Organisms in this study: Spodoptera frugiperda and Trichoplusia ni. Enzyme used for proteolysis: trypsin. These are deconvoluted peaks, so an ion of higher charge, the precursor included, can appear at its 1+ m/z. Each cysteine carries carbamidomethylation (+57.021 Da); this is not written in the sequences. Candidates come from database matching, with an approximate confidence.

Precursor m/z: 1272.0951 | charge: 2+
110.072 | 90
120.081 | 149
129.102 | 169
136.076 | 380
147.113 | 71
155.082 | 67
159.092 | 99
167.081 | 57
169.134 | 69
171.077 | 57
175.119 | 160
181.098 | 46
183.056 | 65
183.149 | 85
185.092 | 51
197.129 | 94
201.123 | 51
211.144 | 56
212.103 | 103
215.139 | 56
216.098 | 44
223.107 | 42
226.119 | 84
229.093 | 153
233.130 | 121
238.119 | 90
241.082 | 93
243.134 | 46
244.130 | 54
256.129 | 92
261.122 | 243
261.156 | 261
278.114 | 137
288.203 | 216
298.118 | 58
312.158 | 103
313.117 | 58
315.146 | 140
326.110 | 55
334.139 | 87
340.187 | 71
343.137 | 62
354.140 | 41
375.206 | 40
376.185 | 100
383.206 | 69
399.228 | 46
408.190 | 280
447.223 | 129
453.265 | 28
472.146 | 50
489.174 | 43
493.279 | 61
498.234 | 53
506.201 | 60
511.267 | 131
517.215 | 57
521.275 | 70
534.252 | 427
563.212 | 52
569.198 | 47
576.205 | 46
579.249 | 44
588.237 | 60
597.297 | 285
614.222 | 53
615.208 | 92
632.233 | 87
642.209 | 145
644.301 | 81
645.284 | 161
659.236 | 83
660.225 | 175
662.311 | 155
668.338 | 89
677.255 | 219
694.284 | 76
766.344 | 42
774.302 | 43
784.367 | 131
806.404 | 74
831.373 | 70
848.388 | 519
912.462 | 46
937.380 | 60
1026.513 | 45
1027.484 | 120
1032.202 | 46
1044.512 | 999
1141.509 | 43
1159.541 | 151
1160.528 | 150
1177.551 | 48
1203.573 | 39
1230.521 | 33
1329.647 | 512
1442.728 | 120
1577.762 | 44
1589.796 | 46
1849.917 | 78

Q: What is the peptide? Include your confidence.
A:
- TSYNNNPYFIGIDPVWQSADNK	0.99

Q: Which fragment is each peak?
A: immonium F at 120.081, y1-H2O at 129.102, immonium Y at 136.076, y1 at 147.113, immonium W at 159.092, internal PV-CO at 169.134, b2-H2O at 171.077, internal PV at 197.129, internal NP at 212.103, internal QS at 216.098, internal NN at 229.093, internal PY-CO at 233.130, y2-NH3 at 244.130, internal PY at 261.122, y2 at 261.156, internal YN at 278.114, internal DPV at 312.158, internal WQ at 315.146, b3-H2O at 334.139, internal NNN at 343.137, y3 at 376.185, internal PVW at 383.206, internal PYF at 408.190, y4 at 447.223, internal DPVW at 498.234, internal YNNN at 506.201, internal PVWQ at 511.267, internal PYFI at 521.275, y5 at 534.252, b5-NH3 at 563.212, y6-H2O at 644.301, y6-NH3 at 645.284, y6 at 662.311, b6-NH3 at 677.255, b6 at 694.284, b7-NH3 at 774.302, y7 at 848.388, y9-NH3 at 1027.484, y9 at 1044.512, y10 at 1159.541, y12 at 1329.647, y13 at 1442.728, y14 at 1589.796, y16 at 1849.917

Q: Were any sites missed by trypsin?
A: Missed cleavages: none.

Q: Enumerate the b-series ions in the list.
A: b6.